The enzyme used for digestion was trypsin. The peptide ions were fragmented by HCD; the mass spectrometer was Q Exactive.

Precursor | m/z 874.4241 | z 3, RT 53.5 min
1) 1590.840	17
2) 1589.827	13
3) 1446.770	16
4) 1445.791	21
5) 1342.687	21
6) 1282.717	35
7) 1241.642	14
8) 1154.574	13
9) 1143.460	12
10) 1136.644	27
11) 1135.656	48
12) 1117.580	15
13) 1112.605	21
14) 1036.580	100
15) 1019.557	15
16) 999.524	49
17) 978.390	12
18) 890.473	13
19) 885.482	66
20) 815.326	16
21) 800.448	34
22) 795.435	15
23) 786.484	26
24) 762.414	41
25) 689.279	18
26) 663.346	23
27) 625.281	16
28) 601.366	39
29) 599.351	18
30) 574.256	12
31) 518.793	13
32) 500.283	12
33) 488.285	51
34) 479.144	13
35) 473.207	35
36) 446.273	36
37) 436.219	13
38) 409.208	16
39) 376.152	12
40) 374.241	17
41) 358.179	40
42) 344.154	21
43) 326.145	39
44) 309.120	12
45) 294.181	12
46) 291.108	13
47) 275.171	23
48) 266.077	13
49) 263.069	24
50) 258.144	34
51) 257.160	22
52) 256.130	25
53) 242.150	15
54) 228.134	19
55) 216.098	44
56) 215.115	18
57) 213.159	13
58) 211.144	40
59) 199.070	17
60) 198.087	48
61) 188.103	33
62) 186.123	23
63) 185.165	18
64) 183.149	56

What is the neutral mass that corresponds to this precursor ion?
The m/z less the proton mass (1.00728), all multiplied by 3, is 2620.250 Da.

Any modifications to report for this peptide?
Yes, it has oxidation on M6 and carbamidomethylation on K17.

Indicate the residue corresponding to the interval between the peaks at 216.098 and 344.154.
A gap of 128.056 fits glutamine (Q), residue mass 128.059.

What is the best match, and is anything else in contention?
NTQPIM(ox)DTDGSYFVYSK(cam)LNVQK
Reliability: fairly confident, 90%
Alternatives: none close

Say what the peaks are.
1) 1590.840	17 [y13 M+1]
2) 1589.827	13 [y13]
3) 1446.770	16 [none]
4) 1445.791	21 [y11]
5) 1342.687	21 [none]
6) 1282.717	35 [y10]
7) 1241.642	14 [none]
8) 1154.574	13 [none]
9) 1143.460	12 [none]
10) 1136.644	27 [none]
11) 1135.656	48 [y9]
12) 1117.580	15 [none]
13) 1112.605	21 [none]
14) 1036.580	100 [y8]
15) 1019.557	15 [y8-NH3]
16) 999.524	49 [none]
17) 978.390	12 [none]
18) 890.473	13 [none]
19) 885.482	66 [none]
20) 815.326	16 [none]
21) 800.448	34 [none]
22) 795.435	15 [none]
23) 786.484	26 [y6]
24) 762.414	41 [none]
25) 689.279	18 [int. PIM(ox)DTD]
26) 663.346	23 [none]
27) 625.281	16 [none]
28) 601.366	39 [y5]
29) 599.351	18 [none]
30) 574.256	12 [int. PIM(ox)DT]
31) 518.793	13 [y8++]
32) 500.283	12 [int. SK(cam)LN]
33) 488.285	51 [y4]
34) 479.144	13 [int. M(ox)DTD]
35) 473.207	35 [int. PIM(ox)D]
36) 446.273	36 [none]
37) 436.219	13 [int. YSK(cam)]
38) 409.208	16 [none]
39) 376.152	12 [int. IM(ox)D]
40) 374.241	17 [y3]
41) 358.179	40 [int. PIM(ox)]
42) 344.154	21 [b3]
43) 326.145	39 [b3-H2O]
44) 309.120	12 [none]
45) 294.181	12 [none]
46) 291.108	13 [none]
47) 275.171	23 [y2]
48) 266.077	13 [none]
49) 263.069	24 [int. M(ox)D]
50) 258.144	34 [y2-NH3]
51) 257.160	22 [y2-H2O]
52) 256.130	25 [none]
53) 242.150	15 [none]
54) 228.134	19 [int. LN]
55) 216.098	44 [b2]
56) 215.115	18 [none]
57) 213.159	13 [none]
58) 211.144	40 [int. PI]
59) 199.070	17 [b2-NH3]
60) 198.087	48 [b2-H2O]
61) 188.103	33 [a2]
62) 186.123	23 [none]
63) 185.165	18 [none]
64) 183.149	56 [int. PI-CO]

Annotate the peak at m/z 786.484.
m/z 786.484 represents y6, namely the last 6 residues (KLNVQK), charge 1+.

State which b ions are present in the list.
b2 and b3.

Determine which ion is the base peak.
Identity of m/z 1036.580: y8 - the last 8 residues (YSKLNVQK), charge 1+.

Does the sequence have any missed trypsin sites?
No.